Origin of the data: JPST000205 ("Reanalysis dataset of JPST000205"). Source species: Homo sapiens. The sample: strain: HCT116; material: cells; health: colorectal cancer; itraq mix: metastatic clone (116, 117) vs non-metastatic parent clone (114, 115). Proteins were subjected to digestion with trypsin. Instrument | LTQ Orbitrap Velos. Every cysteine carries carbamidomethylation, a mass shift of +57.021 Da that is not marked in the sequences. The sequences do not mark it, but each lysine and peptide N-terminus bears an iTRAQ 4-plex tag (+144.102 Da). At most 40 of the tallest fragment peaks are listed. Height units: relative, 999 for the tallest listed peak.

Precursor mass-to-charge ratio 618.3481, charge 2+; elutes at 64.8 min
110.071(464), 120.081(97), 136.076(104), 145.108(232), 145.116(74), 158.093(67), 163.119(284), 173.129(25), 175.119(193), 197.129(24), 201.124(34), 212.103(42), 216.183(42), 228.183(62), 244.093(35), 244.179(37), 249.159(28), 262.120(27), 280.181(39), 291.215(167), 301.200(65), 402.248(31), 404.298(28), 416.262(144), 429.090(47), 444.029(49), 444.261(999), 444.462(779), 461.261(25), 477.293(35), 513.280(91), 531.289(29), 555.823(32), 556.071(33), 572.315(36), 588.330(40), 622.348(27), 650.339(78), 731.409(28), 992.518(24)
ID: VNFTVDQIR
Estimated confidence: 99%
Alternatives: none
Chemical formula: C52[13C]3H90N15[15N]O16
Theoretical neutral mass: 1234.6792 Da
Protein: Elongation factor 2 (EEF2, P13639)
Position in protein: 2-10
Species: Homo sapiens
Neutral mass: 1234.682 Da
Order not fixed by the main ion series: N2-F3, T4-V5, Q7-I8
Peak labels:
110.071(464) = unknown, 120.081(97) = imm F, 136.076(104) = unknown, 145.108(232) = unknown, 145.116(74) = unknown, 158.093(67) = y1-NH3+, 163.119(284) = unknown, 173.129(25) = unknown, 175.119(193) = y1+, 197.129(24) = unknown, 201.124(34) = unknown, 212.103(42) = unknown, 216.183(42) = a1+, 228.183(62) = unknown, 244.093(35) = unknown, 244.179(37) = b1+, 249.159(28) = unknown, 262.120(27) = unknown, 280.181(39) = unknown, 291.215(167) = unknown, 301.200(65) = unknown, 402.248(31) = unknown, 404.298(28) = unknown, 416.262(144) = y3+, 429.090(47) = unknown, 444.029(49) = unknown, 444.261(999) = unknown, 444.462(779) = unknown, 461.261(25) = unknown, 477.293(35) = a3+, 513.280(91) = y4-H2O+, 531.289(29) = y4+, 555.823(32) = unknown, 556.071(33) = unknown, 572.315(36) = unknown, 588.330(40) = b4-H2O+, 622.348(27) = unknown, 650.339(78) = unknown, 731.409(28) = y6+, 992.518(24) = y8+